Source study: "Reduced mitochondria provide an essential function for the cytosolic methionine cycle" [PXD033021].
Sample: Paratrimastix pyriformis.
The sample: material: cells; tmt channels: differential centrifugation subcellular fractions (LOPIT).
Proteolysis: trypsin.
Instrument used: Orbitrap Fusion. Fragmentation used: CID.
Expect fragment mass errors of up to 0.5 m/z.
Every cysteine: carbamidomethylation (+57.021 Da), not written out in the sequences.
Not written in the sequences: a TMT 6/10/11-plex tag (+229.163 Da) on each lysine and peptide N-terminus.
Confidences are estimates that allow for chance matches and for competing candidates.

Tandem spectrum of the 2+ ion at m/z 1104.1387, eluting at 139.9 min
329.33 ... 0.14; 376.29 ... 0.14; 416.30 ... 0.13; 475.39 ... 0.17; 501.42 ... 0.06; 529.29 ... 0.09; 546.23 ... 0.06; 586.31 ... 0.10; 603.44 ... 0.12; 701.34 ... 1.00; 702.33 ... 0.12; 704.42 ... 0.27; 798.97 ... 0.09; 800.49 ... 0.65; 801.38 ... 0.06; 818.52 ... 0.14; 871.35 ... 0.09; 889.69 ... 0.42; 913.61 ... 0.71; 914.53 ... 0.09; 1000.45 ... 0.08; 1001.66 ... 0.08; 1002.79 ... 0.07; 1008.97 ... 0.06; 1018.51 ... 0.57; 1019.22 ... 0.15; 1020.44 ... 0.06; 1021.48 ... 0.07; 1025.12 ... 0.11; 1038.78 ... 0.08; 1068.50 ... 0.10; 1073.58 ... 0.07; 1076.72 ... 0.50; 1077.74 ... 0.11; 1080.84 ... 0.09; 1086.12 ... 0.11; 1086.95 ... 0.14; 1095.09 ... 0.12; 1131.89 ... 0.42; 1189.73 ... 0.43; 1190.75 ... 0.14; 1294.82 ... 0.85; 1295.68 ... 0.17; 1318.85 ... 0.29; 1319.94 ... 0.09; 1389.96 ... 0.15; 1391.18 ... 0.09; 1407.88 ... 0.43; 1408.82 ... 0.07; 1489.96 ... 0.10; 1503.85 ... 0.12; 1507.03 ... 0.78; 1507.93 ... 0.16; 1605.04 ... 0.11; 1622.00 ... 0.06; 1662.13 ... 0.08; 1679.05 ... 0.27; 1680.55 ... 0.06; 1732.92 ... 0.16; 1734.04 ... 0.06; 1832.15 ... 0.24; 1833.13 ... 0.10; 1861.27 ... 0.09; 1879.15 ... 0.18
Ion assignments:
ion	m/z
y1	376.29
y2	475.39
y3	546.23
y4	603.44
y5	704.42
y6	818.52
y7	889.69
y8	1018.51
y9	1131.89
y10	1294.82
y11	1407.88
y12	1507.03
y13	1622.00
y14	1679.05
y16	1879.15
b1	329.33
b2	416.30
b3	529.29
b4	586.31
b5	701.34
b6	800.49
b7	913.61
b8	1076.72
b9	1189.73
b10	1318.85
b12	1503.85
b13	1605.04
b14	1662.13
b15	1732.92
b16	1832.15
y8-NH3	1001.66
y12-NH3	1489.96
a3	501.42
b11 or y11-H2O	1389.96
parent-H2O(2+)	1095.09
b5 13C	702.33
b6 13C	801.38
b7 13C	914.53
b8 13C	1077.74
b9 13C	1190.75
y10 13C	1295.68
b10 13C	1319.94
y11 13C	1408.82
y12 13C	1507.93
b15 13C	1734.04
b16 13C	1833.13
Sequence: VSLGDVIYIEANTGAVK [very high]
Mods: only the fixed ones
Formula: C94[13C]8H169N21[15N]2O30
Precursor mass error: +0.6 ppm
Explained intensity: 88%
Backbone bonds with an ion: 16 of 16
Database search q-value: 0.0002